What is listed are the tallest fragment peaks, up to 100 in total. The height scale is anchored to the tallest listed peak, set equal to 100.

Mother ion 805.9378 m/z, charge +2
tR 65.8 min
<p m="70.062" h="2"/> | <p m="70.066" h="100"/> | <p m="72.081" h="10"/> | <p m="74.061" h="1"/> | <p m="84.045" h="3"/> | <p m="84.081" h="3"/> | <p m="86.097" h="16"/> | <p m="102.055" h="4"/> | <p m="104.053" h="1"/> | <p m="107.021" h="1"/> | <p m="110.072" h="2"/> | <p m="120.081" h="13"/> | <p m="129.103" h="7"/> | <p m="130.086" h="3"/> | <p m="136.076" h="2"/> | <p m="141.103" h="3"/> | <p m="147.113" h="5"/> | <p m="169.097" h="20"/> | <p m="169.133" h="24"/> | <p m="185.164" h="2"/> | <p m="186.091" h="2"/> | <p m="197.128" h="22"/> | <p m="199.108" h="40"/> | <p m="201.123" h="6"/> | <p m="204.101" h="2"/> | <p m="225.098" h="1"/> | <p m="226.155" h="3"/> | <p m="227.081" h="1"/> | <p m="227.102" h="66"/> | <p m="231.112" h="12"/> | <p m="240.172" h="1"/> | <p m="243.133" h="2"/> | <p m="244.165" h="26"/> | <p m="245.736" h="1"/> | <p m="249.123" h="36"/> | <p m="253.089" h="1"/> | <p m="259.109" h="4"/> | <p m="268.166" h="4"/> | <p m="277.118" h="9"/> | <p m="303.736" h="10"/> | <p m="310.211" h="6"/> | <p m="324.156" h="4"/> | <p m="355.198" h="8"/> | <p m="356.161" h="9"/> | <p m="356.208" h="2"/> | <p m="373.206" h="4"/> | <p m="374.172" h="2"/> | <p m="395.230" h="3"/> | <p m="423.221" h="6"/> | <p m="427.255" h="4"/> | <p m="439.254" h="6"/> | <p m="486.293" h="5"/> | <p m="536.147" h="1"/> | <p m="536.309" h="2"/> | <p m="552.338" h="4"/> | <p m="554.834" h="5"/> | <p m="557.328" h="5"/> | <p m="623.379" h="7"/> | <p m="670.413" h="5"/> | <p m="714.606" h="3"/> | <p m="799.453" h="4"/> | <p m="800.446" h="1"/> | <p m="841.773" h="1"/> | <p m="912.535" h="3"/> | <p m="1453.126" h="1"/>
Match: EFPEPVIELAIEPK 0.99
Molecular formula: C76H119N15O23
Mass error: +0.4 ppm
Explained intensity: 84%
Protein: Elongation factor G (fusA, A0A3F3HA15)
Protein positions: 411-424
Taxon: Fructobacillus tropaeoli
What each peak is: immonium P (70.07), immonium V (72.08), immonium E-H2O (84.05), immonium K-NH3 (84.08), immonium L/I (86.10), a(1) (102.06), immonium F (120.08), y(1)-H2O (129.10), y(1)-NH3 (130.09), y(1) (147.11), internal-PV-CO (169.13), internal-PV (197.13), internal-PE-CO (199.11), y(2)-H2O (226.16), internal-PE (227.10), internal-IE (243.13), y(2) (244.17), a(2) (249.12), b(2)-H2O (259.11), b(2) (277.12), internal-PVI (310.21), internal-PEP (324.16), y(3)-H2O (355.20), b(3)-H2O (356.16), y(3) (373.21), b(3) (374.17), internal-PEPV (423.22), internal-IELA (427.26), internal-EPVI (439.25), y(4) (486.29), internal-PEPVI (536.31), internal-PVIEL (552.34), y(10)++ (554.83), y(5) (557.33), internal-PVIELA (623.38), y(6) (670.41), y(7) (799.45), y(8) (912.54)

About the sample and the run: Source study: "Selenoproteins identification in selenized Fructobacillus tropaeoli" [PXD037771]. The sample analysed here came from Fructobacillus tropaeoli. Conditions of this sample: strain: CRL 2034; material: cell-free extract; medium: MRSf; time: 24 h growth; extract: size-exclusion chromatography selenium peak fraction, trypsin digest. The digesting enzyme was trypsin. Which instrument and fragmentation? Q Exactive HF and HCD.